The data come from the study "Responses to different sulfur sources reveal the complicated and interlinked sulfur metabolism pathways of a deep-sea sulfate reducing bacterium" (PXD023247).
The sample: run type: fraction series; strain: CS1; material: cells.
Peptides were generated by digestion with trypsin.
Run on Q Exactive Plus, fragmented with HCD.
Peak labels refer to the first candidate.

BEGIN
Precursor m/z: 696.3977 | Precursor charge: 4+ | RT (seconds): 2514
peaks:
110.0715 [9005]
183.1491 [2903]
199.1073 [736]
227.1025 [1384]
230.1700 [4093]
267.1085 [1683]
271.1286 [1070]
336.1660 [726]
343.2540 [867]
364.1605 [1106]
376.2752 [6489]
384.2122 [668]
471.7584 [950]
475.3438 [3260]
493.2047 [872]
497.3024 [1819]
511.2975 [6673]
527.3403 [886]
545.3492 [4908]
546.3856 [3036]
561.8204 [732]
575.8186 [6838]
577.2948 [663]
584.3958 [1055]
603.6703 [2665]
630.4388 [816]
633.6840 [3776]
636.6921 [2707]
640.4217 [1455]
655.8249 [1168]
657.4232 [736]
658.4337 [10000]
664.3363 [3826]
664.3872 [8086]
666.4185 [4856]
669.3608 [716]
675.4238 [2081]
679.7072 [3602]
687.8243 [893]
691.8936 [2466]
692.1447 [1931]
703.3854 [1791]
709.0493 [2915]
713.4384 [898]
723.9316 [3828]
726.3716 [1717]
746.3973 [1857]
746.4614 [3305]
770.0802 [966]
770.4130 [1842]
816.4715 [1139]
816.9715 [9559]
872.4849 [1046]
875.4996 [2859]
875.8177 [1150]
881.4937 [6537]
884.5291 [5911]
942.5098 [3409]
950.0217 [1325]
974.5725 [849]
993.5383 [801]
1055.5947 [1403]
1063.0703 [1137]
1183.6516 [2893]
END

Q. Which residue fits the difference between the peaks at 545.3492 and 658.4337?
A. Gap 113.0845: leucine or isoleucine (L/I), residue mass 113.0841.

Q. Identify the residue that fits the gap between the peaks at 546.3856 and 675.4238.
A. The spacing comes out at 129.0382. That corresponds to glutamate (E), residue mass 129.0426.

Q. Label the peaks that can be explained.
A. 376.2752 y1 | 475.3438 y2 | 546.3856 y3 | 675.4238 y4 | 746.4614 y5 | 875.4996 y6 | 974.5725 y7 | 666.4185 y8(2+) | 723.9316 y9(2+) | 816.9715 y10(2+) | 881.4937 y11(2+) | 950.0217 y12(2+) | 633.6840 y12(3+) | 1063.0703 y14(2+) | 709.0493 y14(3+) | 343.2540 b1 | 545.3492 b3 | 658.4337 b4 | 884.5291 b6 | 511.2975 b7(2+) | 575.8186 b8(2+) | 726.3716 b10(2+) | 603.6703 b11(3+) | 636.6921 b12(3+) | 679.7072 b13(3+) | 703.3854 b14(3+) | 746.3973 b15(3+) | 770.0802 b16(3+) | 872.4849 y11-H2O(2+) | 527.3403 b3-H2O | 640.4217 b4-H2O | 630.4388 a4 | 691.8936 precursor-H2O(4+) | 692.1447 precursor-NH3(4+) | 199.1073 internal-PE-CO | 227.1025 internal-PE | 267.1085 internal-EH | 364.1605 internal-PEH | 493.2047 internal-PEHE | 110.0715 immonium H | 230.1700 cleaved tag | 770.4130 b16(3+) 13C

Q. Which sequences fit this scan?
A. (+229.16)-LTTIPEHEWDK(+229.16)VEAEAVK(+229.16)
Posterior probability: 99%
Other candidates: none

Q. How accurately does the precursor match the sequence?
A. The theoretical m/z is 696.3953, which gives an error of +3.4 ppm.

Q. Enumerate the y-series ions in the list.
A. y1, y2, y3, y4, y5, y6, y7, y8, y9, y10, y11, y12 and y14.

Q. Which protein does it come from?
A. C4-dicarboxylate ABC transporter (DQK91_17960, A0A6P1ZCY8), residues 298 to 315.